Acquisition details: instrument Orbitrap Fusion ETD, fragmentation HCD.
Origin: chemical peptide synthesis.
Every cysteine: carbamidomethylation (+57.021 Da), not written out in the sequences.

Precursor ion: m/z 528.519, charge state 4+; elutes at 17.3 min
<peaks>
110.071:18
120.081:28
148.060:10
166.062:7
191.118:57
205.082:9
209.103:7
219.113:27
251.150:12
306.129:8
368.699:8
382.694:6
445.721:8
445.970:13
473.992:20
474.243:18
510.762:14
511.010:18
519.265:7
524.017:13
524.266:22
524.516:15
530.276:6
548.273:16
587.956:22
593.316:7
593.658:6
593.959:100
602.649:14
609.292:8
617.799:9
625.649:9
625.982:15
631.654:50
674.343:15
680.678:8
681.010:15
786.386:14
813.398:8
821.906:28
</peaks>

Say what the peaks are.
148.060: y1 | 205.082: y2 | 306.129: y3 | 617.799: y10^2 | 674.343: y11^2 | 786.386: y13^2 | 821.906: y14^2 | 548.273: y14^3 | 593.959: y15^3 | 445.721: y15^4 | 631.654: y16^3 | 473.992: y16^4 | 680.678: y17^3 | 510.762: y17^4 | 219.113: b2 | 382.694: b7^2 | 519.265: b13^3 | 602.649: b15^3 | 813.398: y14-17^2 | 191.118: a2 | 524.017: precursor-18^4 | 524.266: precursor-17^4 | 209.103: int. HA | 251.150: int. IH | 110.071: immonium H | 120.081: immonium F | 445.970: y15^4+i | 474.243: y16^4+i | 511.010: y17^4+i | 524.516: precursor-17^4+i | 681.010: y17^3+i

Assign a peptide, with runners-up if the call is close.
AFIHASHLQEHQRIHTGE
Reliability: very high, 99%